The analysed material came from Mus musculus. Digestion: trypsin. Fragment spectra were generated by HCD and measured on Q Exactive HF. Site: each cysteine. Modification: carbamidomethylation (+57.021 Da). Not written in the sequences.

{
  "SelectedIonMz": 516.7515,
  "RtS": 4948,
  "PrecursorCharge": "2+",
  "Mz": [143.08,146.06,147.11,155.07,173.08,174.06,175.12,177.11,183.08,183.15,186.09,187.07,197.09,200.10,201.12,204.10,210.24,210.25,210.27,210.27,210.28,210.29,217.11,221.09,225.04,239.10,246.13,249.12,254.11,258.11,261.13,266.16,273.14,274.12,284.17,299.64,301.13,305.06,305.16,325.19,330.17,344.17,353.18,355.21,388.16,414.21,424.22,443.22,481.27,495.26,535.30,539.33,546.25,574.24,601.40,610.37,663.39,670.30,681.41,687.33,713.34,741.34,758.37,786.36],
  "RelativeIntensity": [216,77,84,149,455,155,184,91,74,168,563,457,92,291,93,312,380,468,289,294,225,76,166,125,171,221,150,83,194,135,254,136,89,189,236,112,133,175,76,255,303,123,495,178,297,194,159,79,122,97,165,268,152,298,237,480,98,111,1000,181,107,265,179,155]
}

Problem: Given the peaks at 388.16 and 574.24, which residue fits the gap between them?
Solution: The difference is 186.08, which corresponds to tryptophan (W), residue mass 186.08.

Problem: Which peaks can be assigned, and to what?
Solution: y2-H2O (186.09), y2-NH3 (187.07), y2 (204.10), a2 (246.13), y3-NH3 (258.11), b2 (274.12), b3 (388.16), a4 (546.25), b4 (574.24), b5-NH3 (670.30), b5 (687.33), b6-NH3 (741.34), b6 (758.37)

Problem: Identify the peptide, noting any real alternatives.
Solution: CLNWLAAQG (confidence 0.99)